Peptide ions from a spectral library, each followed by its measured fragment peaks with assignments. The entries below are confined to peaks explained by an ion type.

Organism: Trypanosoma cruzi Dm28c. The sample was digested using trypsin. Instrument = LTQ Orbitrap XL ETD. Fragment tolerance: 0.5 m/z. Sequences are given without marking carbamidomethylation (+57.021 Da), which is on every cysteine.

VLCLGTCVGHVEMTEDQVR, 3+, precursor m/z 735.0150
[274.1, 24] y(2)
[373.1, 95] b(3)
[402.2, 33] y(3)
[486.2, 28] b(4)
[517.2, 36] y(4)
[622.4, 80] y(10)^2+
[646.3, 24] y(5)
[650.9, 71] y(11)^2+
[658.4, 197] y(17)-18^3+
[663.5, 46] b(12)^2+
[664.4, 354] y(17)^3+
[700.5, 65] y(12)^2+
[747.3, 66] y(6)
[748.3, 27] y(6) isotope
[780.5, 104] y(13)^2+
[831.0, 201] y(14)^2+
[850.6, 162] y(15)-18^2+
[859.6, 1000] y(15)^2+
[878.4, 56] y(7)
[879.4, 33] y(7) isotope
[907.0, 98] y(16)-18^2+
[916.1, 497] y(16)^2+
[987.0, 109] y(17)-18^2+
[996.1, 760] y(17)^2+
[1007.5, 45] y(8)
[1008.4, 27] y(8) isotope
[1015.0, 42] b(18)^2+
[1106.5, 28] y(9)
Est. probability: 99%